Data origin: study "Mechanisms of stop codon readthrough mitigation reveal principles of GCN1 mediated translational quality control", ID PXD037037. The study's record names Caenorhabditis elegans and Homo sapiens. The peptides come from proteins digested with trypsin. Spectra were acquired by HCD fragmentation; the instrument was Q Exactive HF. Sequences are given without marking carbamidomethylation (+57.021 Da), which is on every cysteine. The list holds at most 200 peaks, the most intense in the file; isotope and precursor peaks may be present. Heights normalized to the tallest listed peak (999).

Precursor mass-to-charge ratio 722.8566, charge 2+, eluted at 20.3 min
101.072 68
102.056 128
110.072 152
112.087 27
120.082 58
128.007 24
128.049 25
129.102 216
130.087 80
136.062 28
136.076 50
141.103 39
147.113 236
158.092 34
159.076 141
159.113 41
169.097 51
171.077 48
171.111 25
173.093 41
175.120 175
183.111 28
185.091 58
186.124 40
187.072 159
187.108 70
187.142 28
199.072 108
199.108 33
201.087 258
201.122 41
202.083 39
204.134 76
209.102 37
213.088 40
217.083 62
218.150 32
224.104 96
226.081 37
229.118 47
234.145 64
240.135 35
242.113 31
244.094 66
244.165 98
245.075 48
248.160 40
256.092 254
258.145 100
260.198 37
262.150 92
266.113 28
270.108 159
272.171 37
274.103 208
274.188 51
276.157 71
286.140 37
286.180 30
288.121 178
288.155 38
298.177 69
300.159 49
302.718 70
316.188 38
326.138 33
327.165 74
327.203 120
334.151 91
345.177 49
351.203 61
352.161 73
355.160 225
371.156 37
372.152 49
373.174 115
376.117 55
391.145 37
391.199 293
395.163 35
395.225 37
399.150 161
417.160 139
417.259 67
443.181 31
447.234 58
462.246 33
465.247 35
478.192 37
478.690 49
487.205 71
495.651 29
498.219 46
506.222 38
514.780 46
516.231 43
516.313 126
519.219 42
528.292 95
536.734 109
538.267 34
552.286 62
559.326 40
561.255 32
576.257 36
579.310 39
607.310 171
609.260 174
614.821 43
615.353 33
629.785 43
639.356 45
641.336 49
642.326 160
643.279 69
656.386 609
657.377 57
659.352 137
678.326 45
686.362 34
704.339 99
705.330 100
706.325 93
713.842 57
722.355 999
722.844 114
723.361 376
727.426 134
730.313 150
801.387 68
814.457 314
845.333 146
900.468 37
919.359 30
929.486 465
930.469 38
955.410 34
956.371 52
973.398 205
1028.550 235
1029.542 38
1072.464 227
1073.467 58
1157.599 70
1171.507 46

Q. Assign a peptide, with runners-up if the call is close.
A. ESAEVDSAPAAGGRK (98%)

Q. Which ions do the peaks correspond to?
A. y1 +K = 147.113 | y4 +GGR = 417.259 | y6 +AA = 559.326 | y7 +P = 656.386 | y8 +A = 727.426 | y9 +S = 814.457 | y10 +D = 929.486 | y10++ = 465.247 | y11 +V = 1028.550 | y11++ = 514.780 | y12 +E = 1157.599 | y12++ = 579.310 | y13++ +A = 614.821 | b2 +ES = 217.083 | b3 +A = 288.121 | b4 +E = 417.160 | b5 +V = 516.231 | y1-H2O = 129.102 | y1-NH3 = 130.087 | y7-NH3 = 639.356 | b2-H2O = 199.072 | b3-H2O = 270.108 | b4-H2O = 399.150 | b5-H2O = 498.219 | a1 = 102.056 | int(APA) = 240.135 | int(DSA-H2O) = 256.092 | int(DSA) = 274.103 | int(AEV) = 300.159 | int(SAPA) = 327.165 | int(DSAP) = 371.156 | int(VDSA) = 373.174 | immonium R-NH3 = 112.087

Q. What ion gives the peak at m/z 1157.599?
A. The peak at m/z 1157.599 comes from y12, that is, the last 12 residues (EVDSAPAAGGRK), charge 1+.